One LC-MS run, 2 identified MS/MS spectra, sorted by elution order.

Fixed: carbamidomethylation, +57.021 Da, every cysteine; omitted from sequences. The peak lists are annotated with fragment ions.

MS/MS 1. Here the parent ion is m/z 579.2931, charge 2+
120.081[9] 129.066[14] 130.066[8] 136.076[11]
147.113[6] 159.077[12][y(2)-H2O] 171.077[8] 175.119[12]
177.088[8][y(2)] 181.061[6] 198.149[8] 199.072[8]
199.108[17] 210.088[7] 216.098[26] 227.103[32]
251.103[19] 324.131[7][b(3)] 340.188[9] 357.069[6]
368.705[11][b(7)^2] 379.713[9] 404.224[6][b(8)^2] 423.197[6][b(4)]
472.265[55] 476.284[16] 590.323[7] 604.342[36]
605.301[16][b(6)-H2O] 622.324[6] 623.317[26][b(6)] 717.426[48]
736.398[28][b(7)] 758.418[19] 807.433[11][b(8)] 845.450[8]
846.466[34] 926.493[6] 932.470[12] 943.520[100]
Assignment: GHEVTVLASSAS - high, 99%
Precursor error: -0.7 ppm | Intensity explained: 19%

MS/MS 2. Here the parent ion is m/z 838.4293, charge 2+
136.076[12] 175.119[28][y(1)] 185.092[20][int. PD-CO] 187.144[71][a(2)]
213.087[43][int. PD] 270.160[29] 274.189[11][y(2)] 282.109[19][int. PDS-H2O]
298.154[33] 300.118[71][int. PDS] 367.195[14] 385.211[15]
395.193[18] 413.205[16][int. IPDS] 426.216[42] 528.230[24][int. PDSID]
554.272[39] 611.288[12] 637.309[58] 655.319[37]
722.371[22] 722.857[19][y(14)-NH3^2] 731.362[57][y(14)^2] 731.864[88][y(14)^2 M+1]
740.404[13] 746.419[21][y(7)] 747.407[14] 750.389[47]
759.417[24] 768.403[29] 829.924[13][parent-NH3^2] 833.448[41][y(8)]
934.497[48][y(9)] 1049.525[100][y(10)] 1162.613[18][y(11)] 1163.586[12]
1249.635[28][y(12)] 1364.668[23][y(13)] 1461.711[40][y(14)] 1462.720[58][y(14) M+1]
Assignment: TIPDSIDTSSNTAVVR - high, 99%
Precursor error: +1.0 ppm | Intensity explained: 65%

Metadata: The analysed material came from Homo sapiens. Kidney biopsies from children and adults with idiopathic nephrotic syndrome, classified as minimal change disease or focal segmental glomerulosclerosis across three age groups, were laser-microdissected into glomeruli and tubulointerstitium and analysed by label-free proteomics. The aim was to find proteomic patterns related to histological pattern and age. The sample: material: laser-microdissected kidney biopsy tissue (FFPE); clinical group: idiopathic nephrotic syndrome. The protease used was trypsin. Acquisition details: instrument Orbitrap Exploris 480, fragmentation HCD.